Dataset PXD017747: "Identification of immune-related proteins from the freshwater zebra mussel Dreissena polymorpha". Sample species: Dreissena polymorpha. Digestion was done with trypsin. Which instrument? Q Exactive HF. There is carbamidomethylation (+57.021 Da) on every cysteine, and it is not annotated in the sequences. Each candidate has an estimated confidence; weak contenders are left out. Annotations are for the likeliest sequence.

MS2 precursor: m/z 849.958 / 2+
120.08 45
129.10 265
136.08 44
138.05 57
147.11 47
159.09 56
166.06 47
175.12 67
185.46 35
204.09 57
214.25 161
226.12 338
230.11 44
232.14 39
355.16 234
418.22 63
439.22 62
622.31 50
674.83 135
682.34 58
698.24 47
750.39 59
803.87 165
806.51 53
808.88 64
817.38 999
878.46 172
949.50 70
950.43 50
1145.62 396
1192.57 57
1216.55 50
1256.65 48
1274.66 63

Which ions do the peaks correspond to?
y1-H2O 129.10, imm(Y) 136.08, y1 147.11, int PQE 355.16, y3 439.22, y6 682.34, y14++ 750.39, y8 878.46, y9 949.50, y11 1145.62, y12-H2O 1256.65, y12 1274.66

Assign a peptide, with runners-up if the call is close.
AKPQEPVAPVGSVYEK, probability 99%

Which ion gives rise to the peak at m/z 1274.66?
The peak at m/z 1274.66 is assigned to y12, which represents the last 12 residues (EPVAPVGSVYEK), charge 1+.

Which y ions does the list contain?
y1, y3, y6, y8, y9, y11, y12 and y14.

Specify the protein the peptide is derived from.
Drebrin-like protein (DPMN_098382, A0A9D4R6M6), residues 70 to 85.

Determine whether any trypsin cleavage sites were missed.
The peptide contains none.